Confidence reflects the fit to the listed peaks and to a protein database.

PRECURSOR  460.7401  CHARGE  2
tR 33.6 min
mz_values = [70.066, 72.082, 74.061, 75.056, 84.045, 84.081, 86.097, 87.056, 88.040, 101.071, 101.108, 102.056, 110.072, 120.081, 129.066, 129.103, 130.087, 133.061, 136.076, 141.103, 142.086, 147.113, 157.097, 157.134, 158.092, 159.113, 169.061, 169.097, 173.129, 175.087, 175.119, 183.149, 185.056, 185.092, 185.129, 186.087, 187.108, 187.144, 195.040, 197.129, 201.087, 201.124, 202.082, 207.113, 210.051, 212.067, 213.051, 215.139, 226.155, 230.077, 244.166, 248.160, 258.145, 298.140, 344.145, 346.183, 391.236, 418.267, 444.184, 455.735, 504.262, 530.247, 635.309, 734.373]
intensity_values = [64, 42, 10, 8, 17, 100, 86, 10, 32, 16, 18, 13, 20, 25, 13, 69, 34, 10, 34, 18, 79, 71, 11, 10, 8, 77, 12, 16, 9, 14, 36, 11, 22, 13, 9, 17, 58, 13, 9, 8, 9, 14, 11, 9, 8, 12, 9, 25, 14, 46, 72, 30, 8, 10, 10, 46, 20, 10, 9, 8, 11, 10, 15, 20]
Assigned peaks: {"imm. K-NH3": 84.081, "a1": 159.113, "y2": 244.166, "y1": 147.113, "y1-H2O": 129.103, "imm. P": 70.066, "imm. V": 72.082, "y1-NH3": 130.087, "imm. D": 88.040, "imm. F": 120.081, "y6": 734.373, "y3": 391.236, "imm. K": 101.108, "imm. E-H2O": 84.045, "y5": 635.309, "y2-H2O": 226.155, "imm. E": 102.056, "int. VED": 344.145, "b4": 530.247}
Likeliest peptide: K(+58.01)VEDFPK
Confidence: 75%
Measured neutral mass: 919.466 Da

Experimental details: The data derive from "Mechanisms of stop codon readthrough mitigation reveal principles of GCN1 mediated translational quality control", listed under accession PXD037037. Species listed for the study: Caenorhabditis elegans and Homo sapiens. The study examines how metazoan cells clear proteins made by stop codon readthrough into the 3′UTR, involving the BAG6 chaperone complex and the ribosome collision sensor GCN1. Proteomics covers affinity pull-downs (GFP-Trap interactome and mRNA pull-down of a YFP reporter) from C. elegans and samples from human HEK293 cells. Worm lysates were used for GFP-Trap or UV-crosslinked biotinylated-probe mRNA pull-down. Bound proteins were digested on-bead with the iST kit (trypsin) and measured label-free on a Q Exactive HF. The digest was prepared with trypsin. Instrument and fragmentation method: Q Exactive HF, HCD.